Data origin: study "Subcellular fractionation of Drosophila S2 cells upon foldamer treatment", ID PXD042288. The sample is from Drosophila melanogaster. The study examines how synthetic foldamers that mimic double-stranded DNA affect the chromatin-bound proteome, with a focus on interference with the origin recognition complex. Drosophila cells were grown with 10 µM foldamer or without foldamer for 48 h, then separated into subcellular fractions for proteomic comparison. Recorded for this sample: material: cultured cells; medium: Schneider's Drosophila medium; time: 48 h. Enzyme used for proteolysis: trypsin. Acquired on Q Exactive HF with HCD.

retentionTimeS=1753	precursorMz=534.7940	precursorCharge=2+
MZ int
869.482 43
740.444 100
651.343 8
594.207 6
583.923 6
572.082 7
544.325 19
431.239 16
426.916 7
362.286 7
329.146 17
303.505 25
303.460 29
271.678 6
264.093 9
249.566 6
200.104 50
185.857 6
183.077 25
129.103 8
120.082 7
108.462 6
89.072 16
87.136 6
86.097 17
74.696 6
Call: AQEPVIQAGR (0.90)
Modifications: none
Chemical formula: C45H77N15O15
Explained intensity: 62%
Backbone bonds with an ion: 4 of 9
Taxon: Drosophila melanogaster
Ions assigned: Imm-L/I 86.097; b2-NH3 183.077; b2 200.104; b3 329.146; y4 431.239; y5 544.325; y7 740.444; y8 869.482